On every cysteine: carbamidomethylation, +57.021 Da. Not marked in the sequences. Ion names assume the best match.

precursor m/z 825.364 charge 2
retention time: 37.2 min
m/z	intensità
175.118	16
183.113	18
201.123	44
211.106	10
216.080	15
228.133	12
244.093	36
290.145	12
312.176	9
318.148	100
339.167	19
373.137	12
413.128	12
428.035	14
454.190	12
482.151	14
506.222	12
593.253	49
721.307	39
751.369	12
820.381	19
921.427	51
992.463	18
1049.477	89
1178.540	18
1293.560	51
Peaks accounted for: y1 +R (175.118) | y2 +D (290.145) | y4 +SE (506.222) | y5 +S (593.253) | y6 +Q (721.307) | y7 +V (820.381) | y8 +T (921.427) | y9 +A (992.463) | y10 +G (1049.477) | y11 +E (1178.540) | y12 +D (1293.560) | b2-H2O (211.106) | b3-H2O (339.167) | b4-H2O (454.190) | a2 (201.123) | int(VQ) (228.133) | int(QD) (244.093) | int(QDE) (373.137)
Suggested sequence: EVQDEGATVQSSEDR
Estimated confidence: firm
Formula: C64H104N20O31; Calculated monoisotopic mass: 1648.7176 Da; Backbone bonds with an ion: 11 of 14; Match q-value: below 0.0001; Species: Pseudomonas aeruginosa; Neutral mass: 1648.713 Da

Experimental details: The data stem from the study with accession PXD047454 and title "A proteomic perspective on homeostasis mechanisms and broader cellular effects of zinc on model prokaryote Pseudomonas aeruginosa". Species sampled: Pseudomonas aeruginosa PAO1. Sample conditions: material: cells; medium: M9 minimal medium; time: 16 h (mid-log phase). Digested with trypsin. Run on Q Exactive.